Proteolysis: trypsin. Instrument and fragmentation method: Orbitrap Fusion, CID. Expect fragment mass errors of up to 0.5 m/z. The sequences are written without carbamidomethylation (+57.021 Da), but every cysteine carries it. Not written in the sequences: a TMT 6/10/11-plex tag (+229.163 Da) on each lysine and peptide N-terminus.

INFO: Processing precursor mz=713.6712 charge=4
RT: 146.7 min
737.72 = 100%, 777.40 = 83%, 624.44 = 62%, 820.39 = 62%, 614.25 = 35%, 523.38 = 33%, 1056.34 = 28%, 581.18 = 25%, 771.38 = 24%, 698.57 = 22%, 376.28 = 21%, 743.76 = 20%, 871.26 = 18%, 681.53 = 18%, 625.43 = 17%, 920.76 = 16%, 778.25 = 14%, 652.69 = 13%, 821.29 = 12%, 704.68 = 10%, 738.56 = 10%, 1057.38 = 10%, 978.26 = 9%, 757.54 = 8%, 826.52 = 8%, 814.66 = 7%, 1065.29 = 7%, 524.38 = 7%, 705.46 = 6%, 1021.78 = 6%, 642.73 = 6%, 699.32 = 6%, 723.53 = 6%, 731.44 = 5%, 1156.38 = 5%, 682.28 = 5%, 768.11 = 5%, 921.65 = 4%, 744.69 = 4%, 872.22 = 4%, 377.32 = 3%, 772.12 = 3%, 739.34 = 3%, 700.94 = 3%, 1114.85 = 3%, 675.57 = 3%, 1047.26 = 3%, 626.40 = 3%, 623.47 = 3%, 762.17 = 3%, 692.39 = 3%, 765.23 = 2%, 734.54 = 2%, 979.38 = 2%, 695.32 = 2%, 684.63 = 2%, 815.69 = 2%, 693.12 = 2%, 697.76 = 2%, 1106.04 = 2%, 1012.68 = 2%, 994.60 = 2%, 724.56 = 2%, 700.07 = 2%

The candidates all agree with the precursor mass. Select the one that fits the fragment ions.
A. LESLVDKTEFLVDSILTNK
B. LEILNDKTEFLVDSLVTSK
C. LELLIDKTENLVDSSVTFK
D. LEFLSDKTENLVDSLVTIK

Answer: C
b and y ions matched to peaks: 5 for A, 7 for B, 18 for C and 2 for D.

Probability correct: 0.99
Explained peaks: {"376.28": "y1", "377.32": "y1 isotope", "523.38": "y2", "524.38": "y2 isotope", "624.44": "y3", "625.43": "y3 isotope", "698.57": "b4", "723.53": "y4", "724.56": "y4 isotope", "734.54": "y11^2", "757.54": "b9^2", "814.66": "b10^2", "871.26": "b11^2", "920.76": "b12^2", "978.26": "b13^2", "1012.68": "y7", "1056.34": "b15-H2O^2", "1065.29": "b15^2", "1114.85": "b16^2"}